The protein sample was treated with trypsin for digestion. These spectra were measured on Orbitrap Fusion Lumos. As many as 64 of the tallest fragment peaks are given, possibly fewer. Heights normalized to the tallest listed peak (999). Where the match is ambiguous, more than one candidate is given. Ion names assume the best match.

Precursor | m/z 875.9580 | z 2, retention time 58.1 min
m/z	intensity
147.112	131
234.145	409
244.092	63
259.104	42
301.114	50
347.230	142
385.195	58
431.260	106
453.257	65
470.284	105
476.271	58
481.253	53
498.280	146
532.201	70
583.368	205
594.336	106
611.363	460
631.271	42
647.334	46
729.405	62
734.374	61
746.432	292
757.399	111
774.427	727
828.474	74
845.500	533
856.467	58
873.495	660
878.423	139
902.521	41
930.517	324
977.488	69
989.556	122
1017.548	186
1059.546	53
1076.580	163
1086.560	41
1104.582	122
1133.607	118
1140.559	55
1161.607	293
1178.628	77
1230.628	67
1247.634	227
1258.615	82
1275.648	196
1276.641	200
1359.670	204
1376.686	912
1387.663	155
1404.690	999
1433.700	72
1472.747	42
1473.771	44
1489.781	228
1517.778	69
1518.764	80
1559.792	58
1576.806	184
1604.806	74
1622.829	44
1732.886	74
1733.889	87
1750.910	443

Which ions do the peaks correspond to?
ion	m/z
y_1	147.11
y_2	234.15
y_3	347.23
y_4	476.27
y_6	647.33
y_7	734.37
y_9	878.42
y_10	977.49
y_11	1140.56
b_3	385.20
b_4	498.28
b_5	611.36
b_6	774.43
b_7	873.50
b_8	930.52
b_9	1017.55
b_10	1104.58
b_11	1161.61
b_12	1275.65
b_13	1404.69
b_14	1517.78
b_15	1604.81
y_15-H2O	1576.81
b_4-NH3	481.25
b_5-NH3	594.34
b_6-NH3	757.40
b_7-NH3	856.47
b_12-NH3	1258.62
b_13-NH3	1387.66
a_4	470.28
a_5	583.37
a_6	746.43
a_7	845.50
a_8	902.52
a_9	989.56
a_10	1076.58
a_11	1133.61
a_13	1376.69
a_14	1489.78
p	1750.91
int NE	244.09
int SGN	259.10
int GNE	301.11
b_12+i	1276.64

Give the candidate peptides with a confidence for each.
RNNLLYVGSSGNELSK
Confidence in the match: 0.99

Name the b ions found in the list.
b3, b4, b5, b6, b7, b8, b9, b10, b11, b12, b13, b14 and b15.